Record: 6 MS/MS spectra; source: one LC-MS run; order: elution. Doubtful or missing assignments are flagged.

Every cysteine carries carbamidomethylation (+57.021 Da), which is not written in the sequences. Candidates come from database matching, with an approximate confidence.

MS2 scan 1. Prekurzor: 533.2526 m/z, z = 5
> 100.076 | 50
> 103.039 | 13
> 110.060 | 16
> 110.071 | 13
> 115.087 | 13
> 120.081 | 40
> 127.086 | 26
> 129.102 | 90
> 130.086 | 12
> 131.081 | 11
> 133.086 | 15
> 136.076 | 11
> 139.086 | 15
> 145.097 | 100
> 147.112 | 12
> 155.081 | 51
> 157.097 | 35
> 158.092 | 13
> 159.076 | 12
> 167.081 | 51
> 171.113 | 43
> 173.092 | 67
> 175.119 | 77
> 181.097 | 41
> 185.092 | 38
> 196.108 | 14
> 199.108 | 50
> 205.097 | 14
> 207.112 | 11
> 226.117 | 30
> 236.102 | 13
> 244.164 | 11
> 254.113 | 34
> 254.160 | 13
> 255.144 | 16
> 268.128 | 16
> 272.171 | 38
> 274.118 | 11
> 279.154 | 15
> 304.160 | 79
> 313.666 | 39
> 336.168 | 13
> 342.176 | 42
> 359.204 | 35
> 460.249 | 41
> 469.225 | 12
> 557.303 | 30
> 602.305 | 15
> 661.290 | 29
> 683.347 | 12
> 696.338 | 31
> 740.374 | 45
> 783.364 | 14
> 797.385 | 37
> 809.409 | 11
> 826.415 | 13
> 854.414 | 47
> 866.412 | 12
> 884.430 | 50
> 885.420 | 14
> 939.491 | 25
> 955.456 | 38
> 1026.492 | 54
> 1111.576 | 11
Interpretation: ATASPRPSSGNIPSSPTASGGGS[Phospho]PTSPR at M+1 (confidence 99%)
Share of listed intensity explained: 60% | Taxon: Homo sapiens | Residues whose order the peaks leave open: A1-T2, A3-N11, I12-S23
Explained peaks:
int AS-28: 131.081
a2: 145.097
b2-18: 155.081
int SP-28: 157.097
y1-17: 158.092
int AS: 159.076
int SP-18: 167.081
int PT-28: 171.113
b2: 173.092
y1: 175.119
int PT-18: 181.097
int SP: 185.092
int PT: 199.108
b3-18: 226.117
y2-18: 254.160
y2-17: 255.144
y2: 272.171
y5(2+): 279.154
y6-98(2+): 313.666
y3-17: 342.176
y3: 359.204
y4: 460.249
y5: 557.303
y7-98: 683.347
y8-98: 740.374
y9-98: 797.385
y18-98(2+): 826.415
y10-98: 884.430
y11-98: 955.456
b11: 1026.492

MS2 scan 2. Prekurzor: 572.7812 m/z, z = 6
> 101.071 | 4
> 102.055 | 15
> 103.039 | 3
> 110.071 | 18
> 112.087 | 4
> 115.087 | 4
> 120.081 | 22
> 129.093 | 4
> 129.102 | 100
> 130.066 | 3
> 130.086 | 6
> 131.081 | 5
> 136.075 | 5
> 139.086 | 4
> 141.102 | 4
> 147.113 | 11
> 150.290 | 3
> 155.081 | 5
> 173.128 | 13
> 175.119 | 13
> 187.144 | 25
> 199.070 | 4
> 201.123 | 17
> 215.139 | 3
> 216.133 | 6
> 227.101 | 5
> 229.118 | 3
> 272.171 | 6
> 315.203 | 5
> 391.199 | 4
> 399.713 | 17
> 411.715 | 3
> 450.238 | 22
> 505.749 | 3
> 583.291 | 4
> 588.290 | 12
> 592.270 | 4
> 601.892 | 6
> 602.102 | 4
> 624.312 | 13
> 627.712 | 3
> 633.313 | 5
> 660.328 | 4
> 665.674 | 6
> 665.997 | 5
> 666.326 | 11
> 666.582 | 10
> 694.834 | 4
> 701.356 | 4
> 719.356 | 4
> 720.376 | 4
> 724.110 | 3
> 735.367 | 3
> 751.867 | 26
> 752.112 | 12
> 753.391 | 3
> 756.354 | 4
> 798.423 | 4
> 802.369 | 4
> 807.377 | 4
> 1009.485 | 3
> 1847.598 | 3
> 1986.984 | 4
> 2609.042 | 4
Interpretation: LSKDLDRPESQS[Phospho]PKRPPEDFETPSGERPR at M+1 (confidence 65%); LSKDLDRPES[Phospho]QSPKRPPEDFETPSGERPR at M+1 (confidence 20%)
Same sequence; the site is what is uncertain.
Taxon: Homo sapiens
Explained peaks (first sequence):
immonium Q: 101.071
immonium E: 102.055
immonium R-17: 112.087
immonium F: 120.081
a2: 173.128
y1: 175.119
b2: 201.123
y2: 272.171
y7-17(2+): 391.199
y7(2+): 399.713
y8(2+): 450.238
y9-18(2+): 505.749
y10(2+): 588.290
int PSGERP: 624.312
y16(3+): 633.313
y17(3+): 665.674
y6: 701.356
y7: 798.423
y14(2+): 807.377

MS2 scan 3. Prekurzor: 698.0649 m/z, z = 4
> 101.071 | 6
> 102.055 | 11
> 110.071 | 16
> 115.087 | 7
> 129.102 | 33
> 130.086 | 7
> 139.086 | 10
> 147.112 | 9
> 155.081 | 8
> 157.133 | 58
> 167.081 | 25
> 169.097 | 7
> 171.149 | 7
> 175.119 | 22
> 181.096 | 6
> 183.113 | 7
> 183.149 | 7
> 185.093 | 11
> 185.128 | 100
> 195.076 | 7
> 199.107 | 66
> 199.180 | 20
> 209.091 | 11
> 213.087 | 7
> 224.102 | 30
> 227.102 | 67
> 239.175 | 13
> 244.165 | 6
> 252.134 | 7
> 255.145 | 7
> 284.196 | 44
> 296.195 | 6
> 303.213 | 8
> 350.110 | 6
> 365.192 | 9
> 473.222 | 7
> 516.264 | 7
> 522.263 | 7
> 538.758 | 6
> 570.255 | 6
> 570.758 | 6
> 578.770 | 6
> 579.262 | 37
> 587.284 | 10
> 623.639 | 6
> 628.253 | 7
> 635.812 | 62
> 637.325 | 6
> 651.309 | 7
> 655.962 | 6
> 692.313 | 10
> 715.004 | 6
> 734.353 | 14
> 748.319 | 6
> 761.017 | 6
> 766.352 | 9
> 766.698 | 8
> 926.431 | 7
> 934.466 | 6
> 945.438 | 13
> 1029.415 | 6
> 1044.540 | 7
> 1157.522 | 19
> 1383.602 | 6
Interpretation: IIS[Phospho]PGSSTPSSTRS[Phospho]PPPGRDESYPR at M+1 (confidence 35%); IIS[Phospho]PGSSTPS[Phospho]STRSPPPGRDESYPR at M+1 (confidence 10%); IIS[Phospho]PGSST[Phospho]PSSTRSPPPGRDESYPR at M+1 (confidence 5%); IIS[Phospho]PGSSTPSS[Phospho]TRSPPPGRDESYPR at M+1 (confidence 5%)
Same sequence; the site is what is uncertain.
Explained peaks (first sequence):
immonium E: 102.055
y1: 175.119
a2: 199.180
y2-17: 255.145
b3-98: 296.195
y4: 522.263
y9(2+): 538.758
y10-17(2+): 578.770
y10(2+): 587.284
y11(2+): 635.812
y5: 651.309
y17(3+): 655.962
y6-18: 748.319

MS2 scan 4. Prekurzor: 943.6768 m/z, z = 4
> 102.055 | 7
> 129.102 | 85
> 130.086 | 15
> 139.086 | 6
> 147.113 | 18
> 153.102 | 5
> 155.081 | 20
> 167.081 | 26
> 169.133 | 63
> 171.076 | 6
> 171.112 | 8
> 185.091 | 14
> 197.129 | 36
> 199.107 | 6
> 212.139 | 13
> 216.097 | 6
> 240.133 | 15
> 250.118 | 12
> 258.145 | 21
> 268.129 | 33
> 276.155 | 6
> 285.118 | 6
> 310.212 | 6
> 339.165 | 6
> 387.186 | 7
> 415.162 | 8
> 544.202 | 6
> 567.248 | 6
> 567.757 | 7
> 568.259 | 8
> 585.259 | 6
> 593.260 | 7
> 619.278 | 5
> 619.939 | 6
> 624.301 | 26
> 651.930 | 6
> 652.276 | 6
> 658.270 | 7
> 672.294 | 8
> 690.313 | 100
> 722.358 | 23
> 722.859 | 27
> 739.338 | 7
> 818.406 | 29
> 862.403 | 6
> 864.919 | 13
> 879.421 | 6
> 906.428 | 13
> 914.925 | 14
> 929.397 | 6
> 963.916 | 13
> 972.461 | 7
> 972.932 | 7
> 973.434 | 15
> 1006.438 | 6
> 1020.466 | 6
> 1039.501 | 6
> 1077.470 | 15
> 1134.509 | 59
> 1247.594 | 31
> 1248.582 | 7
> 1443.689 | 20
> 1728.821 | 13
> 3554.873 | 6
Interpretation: KTSIKS[Phospho]HMSGS[Phospho]PGPGGSNTAPSTPVIGGSDKPGMEEK at M+1 (confidence 15%); KTS[Phospho]IKSHMSGS[Phospho]PGPGGSNTAPSTPVIGGSDKPGMEEK at M+1 (confidence 15%); KTSIKSHMS[Phospho]GS[Phospho]PGPGGSNTAPSTPVIGGSDKPGMEEK at M+1 (confidence 10%); KT[Phospho]SIKSHMSGS[Phospho]PGPGGSNTAPSTPVIGGSDKPGMEEK at M+1 (confidence 10%)
Same sequence; the site is what is uncertain.
Explained peaks (first sequence):
immonium E: 102.055
y1-18: 129.102
y1-17: 130.086
y1: 147.113
int PG: 155.081
int PS-18: 167.081
int PV-28: 169.133
int IG: 171.112
int PS: 185.091
int PV: 197.129
int TP: 199.107
b2-18: 212.139
int NT: 216.097
y2-18: 258.145
y2: 276.155
int PVI: 310.212
y3-18: 387.186
int PGME: 415.162
int PGMEE: 544.202
y11(2+): 567.757
y11(2+) 13C: 568.259
y5: 593.260
y12(2+): 624.301
y6-18: 672.294
y6: 690.313
y14(2+): 722.358
y14(2+) 13C: 722.859
y7: 818.406
y17(2+): 864.919
b20-98(2+): 972.932
b20-98(2+) 13C: 973.434
y9: 1020.466
y11: 1134.509
y12: 1247.594

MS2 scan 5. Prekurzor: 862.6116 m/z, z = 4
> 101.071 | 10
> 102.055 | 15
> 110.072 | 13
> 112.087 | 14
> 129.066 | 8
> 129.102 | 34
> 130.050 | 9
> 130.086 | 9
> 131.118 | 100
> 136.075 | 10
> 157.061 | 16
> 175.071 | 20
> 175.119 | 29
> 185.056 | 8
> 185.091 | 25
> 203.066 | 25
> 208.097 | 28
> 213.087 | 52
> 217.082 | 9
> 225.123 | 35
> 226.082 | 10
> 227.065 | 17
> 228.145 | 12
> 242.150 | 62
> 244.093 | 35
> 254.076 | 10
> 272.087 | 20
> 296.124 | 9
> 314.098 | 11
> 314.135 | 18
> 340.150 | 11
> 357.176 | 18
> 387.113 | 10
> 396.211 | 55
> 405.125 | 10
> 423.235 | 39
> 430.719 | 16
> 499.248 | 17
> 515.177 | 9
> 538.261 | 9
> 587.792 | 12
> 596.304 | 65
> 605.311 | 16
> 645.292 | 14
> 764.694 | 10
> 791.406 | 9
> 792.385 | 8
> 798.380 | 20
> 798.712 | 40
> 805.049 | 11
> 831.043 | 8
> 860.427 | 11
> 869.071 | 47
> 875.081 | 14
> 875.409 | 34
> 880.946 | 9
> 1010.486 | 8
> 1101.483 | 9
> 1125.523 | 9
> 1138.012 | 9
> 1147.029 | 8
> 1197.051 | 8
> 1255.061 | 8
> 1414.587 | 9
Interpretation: LQDSS[Phospho]DPDTGSEEEGSSRLSPPHS[Phospho]PRDFTR at M+1 (confidence 35%); LQDS[Phospho]SDPDTGSEEEGSSRLSPPHS[Phospho]PRDFTR at M+1 (confidence 25%); LQDSSDPDTGSEEEGSSRLS[Phospho]PPHS[Phospho]PRDFTR at M+1 (confidence 10%); LQDSSDPDTGS[Phospho]EEEGSSRLSPPHS[Phospho]PRDFTR at M+1 (confidence 5%)
Same sequence; the site is what is uncertain.
Explained peaks (first sequence):
immonium Q: 101.071
immonium E: 102.055
immonium H: 110.072
immonium R-17: 112.087
y1: 175.119
b2-17: 225.123
b2: 242.150
int PDT-18: 296.124
int PDT: 314.135
b3-17: 340.150
b3: 357.176
y6(2+): 396.211
y3: 423.235
y7-98(2+): 430.719
y8-98(2+): 499.248
y4: 538.261
y10-98(2+): 596.304
y10(2+): 645.292
y22(2+): 1255.061

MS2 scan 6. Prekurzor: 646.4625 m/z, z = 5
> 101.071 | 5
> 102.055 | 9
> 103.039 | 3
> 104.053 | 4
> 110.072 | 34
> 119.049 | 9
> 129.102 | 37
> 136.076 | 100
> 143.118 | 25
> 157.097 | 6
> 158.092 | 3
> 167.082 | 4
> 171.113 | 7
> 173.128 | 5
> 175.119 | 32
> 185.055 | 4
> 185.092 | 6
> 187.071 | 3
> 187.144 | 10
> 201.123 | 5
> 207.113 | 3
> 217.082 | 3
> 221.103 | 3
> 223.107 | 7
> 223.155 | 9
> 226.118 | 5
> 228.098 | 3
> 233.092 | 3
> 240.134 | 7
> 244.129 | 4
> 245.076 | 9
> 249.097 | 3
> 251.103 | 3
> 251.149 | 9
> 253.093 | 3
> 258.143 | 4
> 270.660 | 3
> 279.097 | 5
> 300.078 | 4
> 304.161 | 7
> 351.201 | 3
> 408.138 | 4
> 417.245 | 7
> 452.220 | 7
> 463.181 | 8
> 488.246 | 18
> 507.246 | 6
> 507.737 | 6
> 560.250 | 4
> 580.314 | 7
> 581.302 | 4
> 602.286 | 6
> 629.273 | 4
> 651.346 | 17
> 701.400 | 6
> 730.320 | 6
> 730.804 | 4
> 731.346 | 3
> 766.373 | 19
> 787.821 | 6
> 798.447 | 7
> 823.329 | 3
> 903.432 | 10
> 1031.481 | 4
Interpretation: GLKEGMNPSYDEYADS[Phospho]DEDQHDAYLER at M+1 (confidence 75%); GLKEGMN[Deamidated]PSYDEYADS[Phospho]DEDQHDAYLER (confidence 10%)
Deamidation and a 13C precursor both add about 1 Da.
Taxon: Homo sapiens
Explained peaks (first sequence):
immonium Q: 101.071
immonium E: 102.055
immonium M: 104.053
immonium H: 110.072
immonium Y: 136.076
a2: 143.118
int PS-28: 157.097
y1-17: 158.092
int PS-18: 167.082
b2: 171.113
y1: 175.119
int PS: 185.092
int EG: 187.071
int DE-28: 217.082
int SY-28: 223.107
int SY-18: 233.092
int KE-18: 240.134
int DE: 245.076
int SY: 251.103
int HD: 253.093
int KE: 258.143
int YD: 279.097
y2: 304.161
int YDE: 408.138
y3: 417.245
y7(2+): 452.220
int PSYD: 463.181
y8-18(2+): 507.246
y8-17(2+): 507.737
y4: 580.314
y10-18(2+): 629.273
y5: 651.346
y6: 766.373
y13-98(2+): 787.821
y7: 903.432
y8: 1031.481

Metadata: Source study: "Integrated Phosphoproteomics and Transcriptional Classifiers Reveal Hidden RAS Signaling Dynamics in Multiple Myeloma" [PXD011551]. Organism: Homo sapiens. Sample conditions: health: multiple myeloma; strain: MM.1S; extract: phosphopeptide enrichment (Fe3+-IMAC). The protease used was trypsin. Recorded with HCD fragmentation (instrument: Q Exactive Plus).